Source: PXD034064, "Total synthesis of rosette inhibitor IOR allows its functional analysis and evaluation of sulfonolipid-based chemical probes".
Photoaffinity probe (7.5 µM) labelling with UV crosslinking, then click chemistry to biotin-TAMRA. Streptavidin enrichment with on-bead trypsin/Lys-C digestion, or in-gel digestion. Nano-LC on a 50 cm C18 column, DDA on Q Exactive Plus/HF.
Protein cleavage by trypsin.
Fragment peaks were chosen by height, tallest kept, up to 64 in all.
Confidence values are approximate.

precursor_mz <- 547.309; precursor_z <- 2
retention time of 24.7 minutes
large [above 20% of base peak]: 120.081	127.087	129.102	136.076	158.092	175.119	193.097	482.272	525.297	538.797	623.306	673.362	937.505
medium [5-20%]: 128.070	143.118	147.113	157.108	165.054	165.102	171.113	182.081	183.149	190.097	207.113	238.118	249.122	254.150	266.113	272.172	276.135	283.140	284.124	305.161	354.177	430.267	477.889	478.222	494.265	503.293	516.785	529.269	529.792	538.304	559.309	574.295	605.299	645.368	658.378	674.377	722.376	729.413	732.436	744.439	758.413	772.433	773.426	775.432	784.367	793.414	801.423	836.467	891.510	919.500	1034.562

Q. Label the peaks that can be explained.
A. y1 +R = 175.119, y7 = 836.467, y8 +T = 937.505, b5 = 574.295, b6 +V = 673.362, b7 +V = 772.433, b8 +F = 919.500, y1-H2O = 157.108, y1-NH3 = 158.092, y2-NH3 = 305.161, y4-NH3 = 503.293, a6 = 645.368, a7 = 744.439, a8 = 891.510, precursor-H2O^2 = 538.304, precursor-NH3^2 = 538.797, imm F = 120.081

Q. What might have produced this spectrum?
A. RTSTQVVFR
Confidence: 99%

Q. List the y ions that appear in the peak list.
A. y1, y7 and y8.

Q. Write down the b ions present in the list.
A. b5, b6, b7 and b8.

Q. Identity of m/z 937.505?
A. m/z 937.505 is y8: the last 8 residues (TSTQVVFR), charge 1+.

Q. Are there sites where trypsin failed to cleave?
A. Yes, 1: after R1.